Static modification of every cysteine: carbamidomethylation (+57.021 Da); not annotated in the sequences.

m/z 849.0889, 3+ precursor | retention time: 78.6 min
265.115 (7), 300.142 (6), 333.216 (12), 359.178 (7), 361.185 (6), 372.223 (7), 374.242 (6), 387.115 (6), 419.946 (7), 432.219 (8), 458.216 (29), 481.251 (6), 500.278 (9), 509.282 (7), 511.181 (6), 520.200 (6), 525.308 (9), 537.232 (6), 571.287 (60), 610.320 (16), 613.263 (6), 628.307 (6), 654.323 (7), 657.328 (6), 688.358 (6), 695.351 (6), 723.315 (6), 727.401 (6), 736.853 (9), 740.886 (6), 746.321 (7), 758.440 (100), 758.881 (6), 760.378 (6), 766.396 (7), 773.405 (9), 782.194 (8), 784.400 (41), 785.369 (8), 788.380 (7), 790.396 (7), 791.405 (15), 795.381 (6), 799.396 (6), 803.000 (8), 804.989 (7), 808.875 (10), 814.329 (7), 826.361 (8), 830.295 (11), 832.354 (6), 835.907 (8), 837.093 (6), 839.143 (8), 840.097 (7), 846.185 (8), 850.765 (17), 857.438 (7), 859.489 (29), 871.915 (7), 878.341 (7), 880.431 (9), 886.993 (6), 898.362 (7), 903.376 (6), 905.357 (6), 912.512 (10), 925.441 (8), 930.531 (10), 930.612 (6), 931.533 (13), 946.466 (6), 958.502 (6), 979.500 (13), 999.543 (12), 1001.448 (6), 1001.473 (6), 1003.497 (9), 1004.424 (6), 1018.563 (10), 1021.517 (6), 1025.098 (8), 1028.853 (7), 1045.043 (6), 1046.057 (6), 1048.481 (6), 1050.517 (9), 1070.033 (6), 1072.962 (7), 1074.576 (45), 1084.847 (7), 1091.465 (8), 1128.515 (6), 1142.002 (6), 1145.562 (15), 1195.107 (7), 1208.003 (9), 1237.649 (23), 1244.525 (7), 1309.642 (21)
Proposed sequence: ASPAMLGGVFVDYYGSATPLSQVSK 90%
Modifications: none; Theoretical neutral mass: 2544.2570 Da; Matched intensity: 39%; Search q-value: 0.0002; Order taken from the database: A1-L6, G8-V9, F10-D12, P19-Q22, V23-K25
Fragment matches:
* 333.216 = y3
* 361.185 = internal GGVF
* 500.278 = y10-H2O^2+
* 509.282 = y10^2+
* 571.287 = b6
* 610.320 = y12-H2O^2+
* 628.307 = b7
* 758.440 = y7
* 766.396 = b9-H2O
* 784.400 = b9
* 799.396 = y15-NH3^2+
* 859.489 = y8
* 912.512 = y9-H2O
* 930.531 = y9
* 999.543 = y10-H2O
* 1074.576 = y11
* 1145.562 = b12
* 1237.649 = y12

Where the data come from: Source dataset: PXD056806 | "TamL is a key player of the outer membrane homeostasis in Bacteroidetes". The sample was prepared from Flavobacterium johnsoniae. Experimental condition: medium: CYE medium. Protease for the digest: trypsin. Mass spectrometer used: timsTOF Pro.